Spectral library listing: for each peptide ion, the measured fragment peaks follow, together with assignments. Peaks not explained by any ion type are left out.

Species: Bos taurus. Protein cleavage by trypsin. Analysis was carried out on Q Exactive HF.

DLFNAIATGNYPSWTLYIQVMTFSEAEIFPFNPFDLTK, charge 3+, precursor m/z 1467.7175
333.155 34 internal FNA
359.171 94 internal QVM
360.154 63 internal PFD
361.243 39 y3
376.187 23 b3
405.212 28 internal YIQ
417.162 26 internal SEAE
446.241 34 internal LFNA
473.236 33 internal PFDL
476.272 70 y4
490.227 31 b4
506.239 30 internal FPFN
533.271 23 a5
543.253 23 b5-18
544.240 71 b5-17
561.266 265 b5
574.287 23 internal PFDLT
646.357 25 a6
657.324 65 b6-17
674.352 131 b6
702.378 48 y6-18
703.366 24 y6-17
720.391 401 y6
728.360 78 b7-17
745.386 67 b7
748.362 66 internal PSWTLY
817.394 37 y7-17
828.418 26 b8-18
829.406 41 b8-17
834.432 140 y7
846.437 66 b8
981.498 35 y8
989.504 56 a10
1017.494 34 b10
1060.551 32 y9-18
1061.537 53 y9-17
1078.554 999 y9
1162.549 32 b11-18
1163.540 65 b11-17
1180.562 280 b11
1207.620 37 y10-18
1208.605 51 y10-17
1225.622 721 y10
1338.706 171 y11
1449.728 29 y12-18
1450.726 35 y12-17
1538.788 138 y13
1667.824 50 y14
1746.849 23 b16-18
1754.871 126 y15
1901.902 35 y16
1902.896 47 y16 13C
2002.985 42 y17
2134.025 38 y18
Confidence in the match: confident, 99%

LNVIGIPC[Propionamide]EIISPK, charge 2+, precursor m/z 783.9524
129.102 281 y1-18
130.087 96 y1-17
147.113 141 y1
200.139 79 a2
211.108 66 b2-17
228.134 999 b2
244.165 50 y2
270.181 65 internal VIG
327.203 550 b3
331.197 115 y3
384.224 109 internal NVIG
401.146 70 internal PC[Propionamide]E
479.253 68 y8(2+)
480.277 113 b5-17
497.309 110 b5
514.234 149 internal IPC[Propionamide]E
627.318 109 internal PC[Propionamide]EII
714.353 72 internal PC[Propionamide]EIIS
957.507 835 y8
1127.620 361 y10
1240.692 175 y11
Confidence in the match: confident, 99%

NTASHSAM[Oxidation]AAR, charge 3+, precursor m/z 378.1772
87.056 999 a1
110.072 635 immonium H
158.092 636 y1-17
175.119 523 y1
188.103 331 a2
216.098 158 b2
246.154 177 y2
317.192 341 y3
348.181 247 y7-64(2+)
371.175 222 y7-18(2+)
380.182 456 y7(2+)
391.696 170 y8-64(2+)
400.229 329 y4-64
423.698 582 y8(2+)
427.216 176 y9-64(2+)
459.215 403 y9(2+)
464.229 120 y4
509.740 145 y10(2+)
535.266 226 y5
622.299 405 y6
Confidence in the match: confident, 99%

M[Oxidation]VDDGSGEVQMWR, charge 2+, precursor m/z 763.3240
175.120 172 y1
219.117 999 a2
247.110 398 b2
362.134 199 b3
492.239 295 y3
620.297 371 y4
905.429 251 y7
992.470 214 y8
1049.481 359 y9
1164.526 636 y10
1279.533 534 y11
Confidence in the match: confident, 99%